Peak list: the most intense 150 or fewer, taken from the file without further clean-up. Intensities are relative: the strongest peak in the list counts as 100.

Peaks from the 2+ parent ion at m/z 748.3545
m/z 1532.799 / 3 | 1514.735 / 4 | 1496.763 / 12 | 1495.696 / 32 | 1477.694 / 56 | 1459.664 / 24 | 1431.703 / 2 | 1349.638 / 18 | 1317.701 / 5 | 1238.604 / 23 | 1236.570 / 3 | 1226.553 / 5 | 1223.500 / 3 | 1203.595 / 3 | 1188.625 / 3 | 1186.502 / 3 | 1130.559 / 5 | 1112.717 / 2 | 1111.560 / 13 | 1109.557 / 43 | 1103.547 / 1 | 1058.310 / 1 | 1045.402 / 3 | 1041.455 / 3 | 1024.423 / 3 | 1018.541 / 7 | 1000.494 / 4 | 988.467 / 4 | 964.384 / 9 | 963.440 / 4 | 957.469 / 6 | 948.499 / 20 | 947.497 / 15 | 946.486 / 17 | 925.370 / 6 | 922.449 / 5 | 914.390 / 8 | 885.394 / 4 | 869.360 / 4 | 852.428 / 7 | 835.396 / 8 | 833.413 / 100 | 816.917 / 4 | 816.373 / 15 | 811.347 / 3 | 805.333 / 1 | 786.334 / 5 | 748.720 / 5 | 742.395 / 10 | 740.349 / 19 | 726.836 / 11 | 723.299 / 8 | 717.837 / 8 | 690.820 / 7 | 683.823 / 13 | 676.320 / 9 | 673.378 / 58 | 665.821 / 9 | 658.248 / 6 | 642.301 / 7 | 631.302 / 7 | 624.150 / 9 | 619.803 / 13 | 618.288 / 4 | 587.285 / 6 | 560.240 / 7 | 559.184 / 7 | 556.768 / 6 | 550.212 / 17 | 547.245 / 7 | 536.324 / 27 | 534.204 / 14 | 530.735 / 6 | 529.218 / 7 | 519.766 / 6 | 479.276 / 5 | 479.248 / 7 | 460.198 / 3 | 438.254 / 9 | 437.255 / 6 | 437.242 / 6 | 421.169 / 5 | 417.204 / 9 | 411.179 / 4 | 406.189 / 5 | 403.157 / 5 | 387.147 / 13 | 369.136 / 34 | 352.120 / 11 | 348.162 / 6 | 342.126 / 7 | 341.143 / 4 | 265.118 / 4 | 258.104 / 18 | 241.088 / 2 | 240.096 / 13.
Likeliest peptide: EQEYLC[Carbamidomethyl]HVYVR
How sure: 0.99
Competing matches: none
Modified residues: carbamidomethylation on C6 | Molecular formula: C66H98N18O20S | Theoretical neutral mass: 1494.6925 Da | Precursor mass error: +1.3 ppm | Intensity explained: 49% | Cleavages seen: 8 of 10 | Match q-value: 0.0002
Ion assignments: b2-H2O = 240.096, b2 = 258.104, b3-H2O = 369.136, b3 = 387.147, internal LC[Carbamidomethyl]H = 411.179, y6^2 = 417.204, internal QEY = 421.169, y3 = 437.255, y4 = 536.324, b4 = 550.212, y9^2 = 619.803, y5 = 673.378, y10^2 = 683.823, b6-H2O = 805.333, y6-NH3 = 816.373, y6 = 833.413, y7 = 946.486, y7+i = 947.497, b8-H2O = 1041.455, y8 = 1109.557, y9 = 1238.604, y10-NH3 = 1349.638, prec = 1495.696

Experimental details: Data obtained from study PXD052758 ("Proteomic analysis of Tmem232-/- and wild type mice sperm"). Sample organism: Mus musculus. Conditions of this sample: material: sperm from caudal epididymis; time: 8 weeks old; multiplexed genotypes: Tmem232 knockout and wild type. Enzymatic digestion was performed using trypsin. The measurements were made on timsTOF Pro. Fragments with a clear isotope pattern were recalculated as singly charged ions.